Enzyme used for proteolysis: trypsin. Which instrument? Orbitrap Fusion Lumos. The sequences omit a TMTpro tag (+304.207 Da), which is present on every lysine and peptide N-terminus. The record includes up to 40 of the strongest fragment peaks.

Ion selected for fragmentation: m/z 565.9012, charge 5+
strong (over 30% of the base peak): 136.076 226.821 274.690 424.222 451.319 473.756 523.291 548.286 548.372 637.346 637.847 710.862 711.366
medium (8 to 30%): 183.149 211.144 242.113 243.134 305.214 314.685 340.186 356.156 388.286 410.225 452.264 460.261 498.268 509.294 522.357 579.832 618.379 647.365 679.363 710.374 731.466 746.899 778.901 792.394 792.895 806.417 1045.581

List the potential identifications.
GQYGHVVIDM[+15.9949]YPLEPGSNPK
Reliability: 0.99
Also possible: none found

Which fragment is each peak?
ion	m/z
Y immonium	136.08
PL-CO internal	183.15
PL internal	211.14
PGS internal	242.11
LE internal	243.13
y2++	274.69
whole tag	305.21
PLE internal	340.19
PGSN internal	356.16
b5++	424.22
y1	451.32
y6++	452.26
b6++	473.76
b7++	523.29
y2	548.37
b8++	579.83
b9++	637.35
b9++ iso1	637.85
b4	710.37
b10++	710.86
b10++ iso1	711.37
b11++	792.39
b11++ iso1	792.90
b7	1045.58

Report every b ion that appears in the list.
b4, b5, b6, b7, b8, b9, b10 and b11.